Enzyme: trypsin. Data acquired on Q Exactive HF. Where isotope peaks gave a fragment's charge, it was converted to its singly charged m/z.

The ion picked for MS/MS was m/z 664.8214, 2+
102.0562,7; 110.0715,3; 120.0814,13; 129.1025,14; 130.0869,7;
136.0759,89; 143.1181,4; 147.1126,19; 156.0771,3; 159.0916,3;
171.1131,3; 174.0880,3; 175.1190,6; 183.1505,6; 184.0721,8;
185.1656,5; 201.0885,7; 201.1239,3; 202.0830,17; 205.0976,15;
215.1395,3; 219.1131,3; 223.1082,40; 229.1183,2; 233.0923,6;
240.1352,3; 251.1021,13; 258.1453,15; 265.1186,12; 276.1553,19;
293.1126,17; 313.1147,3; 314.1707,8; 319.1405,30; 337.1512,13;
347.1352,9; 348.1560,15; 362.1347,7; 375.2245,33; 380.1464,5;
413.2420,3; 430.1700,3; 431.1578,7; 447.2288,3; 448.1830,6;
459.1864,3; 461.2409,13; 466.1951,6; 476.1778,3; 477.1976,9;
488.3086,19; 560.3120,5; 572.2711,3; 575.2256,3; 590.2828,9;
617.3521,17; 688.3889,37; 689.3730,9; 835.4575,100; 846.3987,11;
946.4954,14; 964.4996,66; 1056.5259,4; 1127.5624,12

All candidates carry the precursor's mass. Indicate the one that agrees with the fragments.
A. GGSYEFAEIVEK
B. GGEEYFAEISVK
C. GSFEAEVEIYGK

Answer: A
Counting the matched b and y ions gives 10 for A, 1 for B and 1 for C.

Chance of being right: 99%
Peak identities: 102.0562 = immonium E, 120.0814 = immonium F, 129.1025 = y1-H2O, 130.0869 = y1-NH3, 136.0759 = immonium Y, 147.1126 = y1, 174.0880 = a3, 184.0721 = b3-H2O, 201.0885 = int(AE), 201.1239 = int(VE-CO), 202.0830 = b3, 219.1131 = int(FA), 223.1082 = int(SY-CO), 229.1183 = int(VE), 233.0923 = int(SY-H2O), 251.1021 = int(SY), 258.1453 = y2-H2O, 265.1186 = int(YE-CO), 276.1553 = y2, 293.1126 = int(YE), 314.1707 = int(AEI), 347.1352 = b4-H2O, 348.1560 = int(EFA), 362.1347 = int(SYE-H2O), 375.2245 = y3, 380.1464 = int(SYE), 413.2420 = int(AEIV), 461.2409 = int(FAEI), 476.1778 = b5-H2O, 477.1976 = int(EFAE), 488.3086 = y4, 617.3521 = y5, 688.3889 = y6, 835.4575 = y7, 946.4954 = y8-H2O, 964.4996 = y8, 1127.5624 = y9